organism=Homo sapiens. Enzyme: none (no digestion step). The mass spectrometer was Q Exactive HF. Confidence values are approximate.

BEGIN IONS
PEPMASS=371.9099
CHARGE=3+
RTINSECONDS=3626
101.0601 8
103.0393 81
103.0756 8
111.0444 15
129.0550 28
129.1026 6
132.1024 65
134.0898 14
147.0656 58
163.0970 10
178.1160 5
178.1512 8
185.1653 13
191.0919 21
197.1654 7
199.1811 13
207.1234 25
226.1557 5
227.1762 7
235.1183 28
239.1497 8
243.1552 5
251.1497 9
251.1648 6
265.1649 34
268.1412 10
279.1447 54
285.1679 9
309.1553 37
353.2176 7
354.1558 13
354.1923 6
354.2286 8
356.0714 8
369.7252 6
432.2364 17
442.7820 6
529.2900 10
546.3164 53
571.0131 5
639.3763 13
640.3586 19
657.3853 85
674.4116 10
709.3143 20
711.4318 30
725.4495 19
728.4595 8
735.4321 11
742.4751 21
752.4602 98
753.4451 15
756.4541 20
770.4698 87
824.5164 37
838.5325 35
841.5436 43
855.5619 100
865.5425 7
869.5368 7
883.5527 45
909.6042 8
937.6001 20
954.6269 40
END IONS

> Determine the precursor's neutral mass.
Taking the proton mass 1.00728 off the m/z and then multiplying by 3 gives 1112.708 Da.

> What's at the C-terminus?
Leucine or isoleucine, L/I.

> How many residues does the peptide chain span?
The peptide is 9 residues long.

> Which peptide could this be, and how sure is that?
#1 QRFPKILVL (confidence 99%)

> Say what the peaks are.
132.1024 y1 | 268.1412 b2-NH3 | 285.1679 b2 | 432.2364 b3 | 529.2900 b4 | 639.3763 b5-H2O | 640.3586 b5-NH3 | 657.3853 b5 | 742.4751 a6 | 752.4602 b6-H2O | 753.4451 b6-NH3 | 770.4698 b6 | 855.5619 a7 | 865.5425 b7-H2O | 883.5527 b7

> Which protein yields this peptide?
Ubiquitin carboxyl-terminal hydrolase 2 (USP2, O75604), residues 492 to 500.

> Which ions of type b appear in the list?
b2, b3, b4, b5, b6 and b7.

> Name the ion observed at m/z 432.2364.
That's b3 at m/z 432.2364, in other words the first 3 residues (QRF), charge 1+.

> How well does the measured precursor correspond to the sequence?
Compared with the calculated m/z (371.9096), the error amounts to +0.8 ppm.